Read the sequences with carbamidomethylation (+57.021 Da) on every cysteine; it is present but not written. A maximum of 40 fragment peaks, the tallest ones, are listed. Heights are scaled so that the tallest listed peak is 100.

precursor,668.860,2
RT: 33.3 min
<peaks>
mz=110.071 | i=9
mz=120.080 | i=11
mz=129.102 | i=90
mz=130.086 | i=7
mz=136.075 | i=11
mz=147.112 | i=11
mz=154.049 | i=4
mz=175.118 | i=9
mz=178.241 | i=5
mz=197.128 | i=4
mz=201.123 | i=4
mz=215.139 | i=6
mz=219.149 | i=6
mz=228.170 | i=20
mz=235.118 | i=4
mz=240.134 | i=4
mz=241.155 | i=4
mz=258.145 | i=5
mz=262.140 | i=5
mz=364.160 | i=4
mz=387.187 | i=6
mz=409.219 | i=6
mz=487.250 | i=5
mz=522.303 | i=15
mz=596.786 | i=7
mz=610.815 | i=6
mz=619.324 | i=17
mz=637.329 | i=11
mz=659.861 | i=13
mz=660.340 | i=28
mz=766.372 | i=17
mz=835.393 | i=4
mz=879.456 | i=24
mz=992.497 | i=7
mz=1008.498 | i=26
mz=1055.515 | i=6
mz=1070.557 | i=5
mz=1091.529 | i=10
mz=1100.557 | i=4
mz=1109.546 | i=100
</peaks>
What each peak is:
m/z 175.12: y1 +R
m/z 409.22: y3 +SF
m/z 522.30: y4 +L
m/z 637.33: y5 +D
m/z 766.37: y6 +E
m/z 879.46: y7 +L
m/z 1008.50: y8 +E
m/z 1109.55: y9 +T
m/z 619.32: y10 2+ +K
m/z 228.17: b2 +VK
m/z 1091.53: y9-H2O
m/z 610.82: y10-NH3 2+
m/z 660.34: precursor-NH3 2+
m/z 201.12: internal LS
m/z 120.08: Imm-F
Suggested sequence: VKTELEDLSFR
Match confidence: near certain
Could also be: none
Calculated monoisotopic mass: 1335.7034 Da
Intensity explained: 56%
Backbone bonds with an ion: 9 of 10
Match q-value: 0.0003
Observed mass: 1335.705 Da
Order not shown by the fragments: S9-F10

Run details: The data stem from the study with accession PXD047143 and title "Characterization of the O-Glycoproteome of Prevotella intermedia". Source organism: Prevotella intermedia ATCC 25611 = DSM 20706. Experimental condition: strain: ATCC 25611. Protein digestion was performed with trypsin. MS instrument: Orbitrap Fusion Lumos | fragmentation: HCD.